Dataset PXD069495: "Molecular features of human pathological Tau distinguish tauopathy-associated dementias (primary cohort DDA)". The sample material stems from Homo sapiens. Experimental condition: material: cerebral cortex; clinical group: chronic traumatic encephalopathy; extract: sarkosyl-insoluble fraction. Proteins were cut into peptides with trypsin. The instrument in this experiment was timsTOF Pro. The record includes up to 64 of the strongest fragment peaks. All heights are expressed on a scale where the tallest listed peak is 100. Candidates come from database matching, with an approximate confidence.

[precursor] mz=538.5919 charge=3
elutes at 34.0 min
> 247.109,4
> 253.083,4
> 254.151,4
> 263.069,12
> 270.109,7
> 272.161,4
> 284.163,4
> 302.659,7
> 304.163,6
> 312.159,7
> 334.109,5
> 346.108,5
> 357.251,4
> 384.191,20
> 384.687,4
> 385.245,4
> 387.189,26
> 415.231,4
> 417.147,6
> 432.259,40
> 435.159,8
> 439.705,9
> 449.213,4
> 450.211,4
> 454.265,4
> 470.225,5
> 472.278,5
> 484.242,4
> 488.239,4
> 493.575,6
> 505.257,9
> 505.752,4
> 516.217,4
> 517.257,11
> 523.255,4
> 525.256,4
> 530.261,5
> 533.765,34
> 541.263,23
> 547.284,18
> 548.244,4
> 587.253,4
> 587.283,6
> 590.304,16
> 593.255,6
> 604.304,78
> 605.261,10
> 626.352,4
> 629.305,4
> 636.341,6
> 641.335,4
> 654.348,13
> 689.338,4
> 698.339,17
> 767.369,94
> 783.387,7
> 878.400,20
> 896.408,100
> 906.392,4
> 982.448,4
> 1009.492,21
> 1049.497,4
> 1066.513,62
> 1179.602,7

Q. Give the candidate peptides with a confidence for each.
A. AM[Oxidation]DTLGIEYGDKER (99%)

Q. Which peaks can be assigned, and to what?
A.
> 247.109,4 unassigned
> 253.083,4 unassigned
> 254.151,4 internal TLG-H2O
> 263.069,12 internal M[Oxidation]D
> 270.109,7 b3-CH4SO
> 272.161,4 internal TLG
> 284.163,4 unassigned
> 302.659,7 y5^2+
> 304.163,6 y2
> 312.159,7 unassigned
> 334.109,5 b3
> 346.108,5 unassigned
> 357.251,4 unassigned
> 384.191,20 y6^2+
> 384.687,4 unassigned
> 385.245,4 internal TLGI
> 387.189,26 internal DTLG
> 415.231,4 y3-NH3
> 417.147,6 b4-H2O
> 432.259,40 y3
> 435.159,8 b4
> 439.705,9 y7-H2O^2+
> 449.213,4 unassigned
> 450.211,4 unassigned
> 454.265,4 unassigned
> 470.225,5 unassigned
> 472.278,5 unassigned
> 484.242,4 b5-CH4SO
> 488.239,4 unassigned
> 493.575,6 unassigned
> 505.257,9 y8^2+
> 505.752,4 unassigned
> 516.217,4 unassigned
> 517.257,11 precursor-CH4SO^3+
> 523.255,4 unassigned
> 525.256,4 y9-NH3^2+
> 530.261,5 y4-NH3
> 533.765,34 y9^2+
> 541.263,23 b6-CH4SO
> 547.284,18 y4
> 548.244,4 b5
> 587.253,4 b6-H2O
> 587.283,6 y5-NH3
> 590.304,16 y10^2+
> 593.255,6 unassigned
> 604.304,78 y5
> 605.261,10 b6
> 626.352,4 unassigned
> 629.305,4 unassigned
> 636.341,6 unassigned
> 641.335,4 unassigned
> 654.348,13 b7-CH4SO
> 689.338,4 y12-H2O^2+
> 698.339,17 y12^2+
> 767.369,94 y6
> 783.387,7 b8-CH4SO
> 878.400,20 y7-H2O
> 896.408,100 y7
> 906.392,4 unassigned
> 982.448,4 unassigned
> 1009.492,21 y8
> 1049.497,4 y9-NH3
> 1066.513,62 y9
> 1179.602,7 y10

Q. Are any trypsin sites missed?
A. 1: after K12.

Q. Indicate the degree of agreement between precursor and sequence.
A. Referenced to the computed m/z of 538.5874, the error is +8.4 ppm.

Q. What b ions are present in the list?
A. b3, b4, b5 and b6.

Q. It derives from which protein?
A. Guanine nucleotide-binding protein G(o) subunit alpha (GNAO1, P09471), residues 87 to 100.